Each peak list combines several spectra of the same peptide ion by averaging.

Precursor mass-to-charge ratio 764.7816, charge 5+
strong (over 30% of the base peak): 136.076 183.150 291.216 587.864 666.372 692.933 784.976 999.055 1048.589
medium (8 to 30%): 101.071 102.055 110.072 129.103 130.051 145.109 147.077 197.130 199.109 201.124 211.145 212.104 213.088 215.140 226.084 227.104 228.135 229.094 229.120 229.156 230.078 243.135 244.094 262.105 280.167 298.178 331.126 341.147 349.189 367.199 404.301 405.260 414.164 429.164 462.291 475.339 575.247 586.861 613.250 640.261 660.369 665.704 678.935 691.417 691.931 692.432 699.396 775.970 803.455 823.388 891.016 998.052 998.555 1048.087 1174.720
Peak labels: 101.071 is Imm-Q | 102.055 is Imm-E | 130.051 is y1-NH3 | 145.109 is intact tag | 147.077 is y1 | 244.094 is y2-H2O | 262.105 is y2 | 280.167 is internal-LPS-H2O | 298.178 is internal-LPS | 331.126 is y3-H3PO4 | 341.147 is internal-ENP | 429.164 is internal-PDTD | 462.291 is b9³⁺ | 587.864 is b7²⁺ | 613.250 is internal-PSPDTD | 666.372 is b15³⁺ | 692.933 is b9²⁺ | 699.396 is b16³⁺ | 775.970 is b11-H2O²⁺ | 784.976 is b11²⁺ | 803.455 is b5 | 891.016 is b13²⁺ | 999.055 is b15²⁺ | 1048.589 is b16²⁺ | 1174.720 is b7
Call: [+144.1021]-K[+144.1021]SPSDVK[+144.1021]PLPSPDTDVPLSSVEIENPETS[+79.9663]DQ
Posterior probability: 50%
Could also be: [+144.1021]-K[+144.1021]SPSDVK[+144.1021]PLPSPDTDVPLSS[+79.9663]VEIENPETSDQ 10%; [+144.1021]-K[+144.1021]SPSDVK[+144.1021]PLPSPDTDVPLSSVEIENPET[+79.9663]SDQ 10%; [+144.1021]-K[+144.1021]SPSDVK[+144.1021]PLPSPDTDVPLS[+79.9663]SVEIENPETSDQ 10%
The fragments leave the site open.

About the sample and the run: The sample was obtained from Plasmodium falciparum. For these spectra the fragmentation method was HCD.